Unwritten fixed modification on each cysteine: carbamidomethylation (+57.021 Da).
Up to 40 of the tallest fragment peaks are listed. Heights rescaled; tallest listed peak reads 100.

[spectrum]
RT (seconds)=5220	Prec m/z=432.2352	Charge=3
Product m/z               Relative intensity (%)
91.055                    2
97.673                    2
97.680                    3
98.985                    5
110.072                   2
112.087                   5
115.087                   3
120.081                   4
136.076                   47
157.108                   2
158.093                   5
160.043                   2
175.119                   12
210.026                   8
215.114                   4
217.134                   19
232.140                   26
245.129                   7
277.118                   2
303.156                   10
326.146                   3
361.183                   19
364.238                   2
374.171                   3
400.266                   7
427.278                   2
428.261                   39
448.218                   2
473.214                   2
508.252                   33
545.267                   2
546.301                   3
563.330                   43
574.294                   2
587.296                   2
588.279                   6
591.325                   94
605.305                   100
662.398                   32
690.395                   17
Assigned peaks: 175.119 y1, 232.140 y2, 361.183 y3, 508.252 y4, 605.305 y5, 303.156 y5^2, 428.261 b4, 591.325 b5, 690.395 b6, 157.108 y1-H2O, 158.093 y1-NH3, 215.114 y2-NH3, 587.296 y5-H2O, 588.279 y5-NH3, 574.294 b5-NH3, 400.266 a4, 563.330 a5, 662.398 a6, 217.134 PF-CO internal, 245.129 PF internal, 277.118 FE internal, 374.171 PFE internal, 112.087 R-NH3 immonium, 120.081 F immonium, 136.076 Y immonium
Best hit: RLSAYVPFEGR, secure, 99%
Molecular formula: C59H91N17O16; Calculated monoisotopic mass: 1293.6830 Da; Precursor error: +0.6 ppm; Matched intensity: 92%; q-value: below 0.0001; Residues whose order the peaks leave open: R1-A4

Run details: Species in the dataset: Leishmania tarentolae and Trypanosoma cruzi cruzi. The protease used was trypsin. Tandem mass spectra were obtained on Q Exactive by means of HCD fragmentation.